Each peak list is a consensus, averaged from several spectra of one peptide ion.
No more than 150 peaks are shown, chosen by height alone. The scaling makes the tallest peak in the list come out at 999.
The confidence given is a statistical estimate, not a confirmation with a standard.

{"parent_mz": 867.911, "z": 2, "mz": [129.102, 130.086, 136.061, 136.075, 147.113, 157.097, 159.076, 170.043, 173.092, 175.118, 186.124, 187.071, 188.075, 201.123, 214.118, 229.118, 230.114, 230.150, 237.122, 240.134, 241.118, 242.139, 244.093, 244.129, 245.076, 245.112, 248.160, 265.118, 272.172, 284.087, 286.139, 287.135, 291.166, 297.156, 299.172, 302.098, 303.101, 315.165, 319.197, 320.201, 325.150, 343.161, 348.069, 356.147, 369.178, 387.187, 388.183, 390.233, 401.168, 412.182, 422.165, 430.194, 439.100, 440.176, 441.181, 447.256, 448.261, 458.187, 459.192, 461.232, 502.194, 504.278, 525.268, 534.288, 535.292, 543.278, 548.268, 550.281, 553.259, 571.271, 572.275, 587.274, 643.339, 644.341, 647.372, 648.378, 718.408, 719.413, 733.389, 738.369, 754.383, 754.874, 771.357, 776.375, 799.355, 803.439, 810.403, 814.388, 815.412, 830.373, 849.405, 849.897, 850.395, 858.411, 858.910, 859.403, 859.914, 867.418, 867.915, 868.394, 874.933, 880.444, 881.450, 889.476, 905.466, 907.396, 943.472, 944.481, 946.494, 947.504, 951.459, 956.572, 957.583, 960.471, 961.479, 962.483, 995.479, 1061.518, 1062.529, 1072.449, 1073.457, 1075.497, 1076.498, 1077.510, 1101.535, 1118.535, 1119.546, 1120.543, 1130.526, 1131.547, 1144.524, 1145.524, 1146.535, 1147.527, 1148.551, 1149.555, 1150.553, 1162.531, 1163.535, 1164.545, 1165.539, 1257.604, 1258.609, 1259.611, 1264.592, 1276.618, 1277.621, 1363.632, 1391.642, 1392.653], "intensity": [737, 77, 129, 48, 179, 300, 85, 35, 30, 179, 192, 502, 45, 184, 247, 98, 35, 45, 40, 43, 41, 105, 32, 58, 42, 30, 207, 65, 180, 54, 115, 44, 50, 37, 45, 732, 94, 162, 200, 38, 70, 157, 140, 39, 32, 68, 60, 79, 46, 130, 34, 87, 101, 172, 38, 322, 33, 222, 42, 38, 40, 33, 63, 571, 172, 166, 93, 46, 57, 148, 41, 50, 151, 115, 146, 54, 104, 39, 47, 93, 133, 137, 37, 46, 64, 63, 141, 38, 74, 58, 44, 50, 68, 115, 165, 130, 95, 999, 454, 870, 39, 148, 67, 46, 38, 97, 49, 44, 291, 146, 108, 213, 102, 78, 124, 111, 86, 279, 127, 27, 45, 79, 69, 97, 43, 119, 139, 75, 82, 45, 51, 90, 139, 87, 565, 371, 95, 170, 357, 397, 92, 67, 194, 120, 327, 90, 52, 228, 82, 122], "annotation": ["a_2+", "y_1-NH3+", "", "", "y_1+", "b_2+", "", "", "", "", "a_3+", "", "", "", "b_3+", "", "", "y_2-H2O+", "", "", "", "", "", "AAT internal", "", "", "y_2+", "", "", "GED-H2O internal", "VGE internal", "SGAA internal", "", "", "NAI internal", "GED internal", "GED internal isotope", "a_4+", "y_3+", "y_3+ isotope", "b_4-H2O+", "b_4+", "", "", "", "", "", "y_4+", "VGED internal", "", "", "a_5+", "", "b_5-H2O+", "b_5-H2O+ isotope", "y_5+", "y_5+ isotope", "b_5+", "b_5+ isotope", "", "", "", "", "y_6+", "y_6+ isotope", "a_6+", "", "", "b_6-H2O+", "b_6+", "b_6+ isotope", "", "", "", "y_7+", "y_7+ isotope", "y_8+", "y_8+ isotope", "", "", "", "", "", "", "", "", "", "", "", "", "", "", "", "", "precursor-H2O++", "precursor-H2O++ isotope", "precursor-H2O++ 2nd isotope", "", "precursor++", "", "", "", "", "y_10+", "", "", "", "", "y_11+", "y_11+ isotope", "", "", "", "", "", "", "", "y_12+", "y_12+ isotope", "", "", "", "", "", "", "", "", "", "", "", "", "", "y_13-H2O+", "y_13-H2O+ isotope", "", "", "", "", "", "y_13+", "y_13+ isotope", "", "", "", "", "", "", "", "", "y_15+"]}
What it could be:
- GVGEDIS(+15.99)DGGNAISGAATK - almost certain, 99%
Modified residues: oxidation on S7
Molecular formula: C69H115N21O31
Calculated monoisotopic mass: 1733.8068 Da
Intensity explained: 44%
Residues whose order the peaks leave open: G1-V2, G10-N11

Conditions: The origin of the sample is Escherichia coli. The spectra were recorded with HCD fragmentation.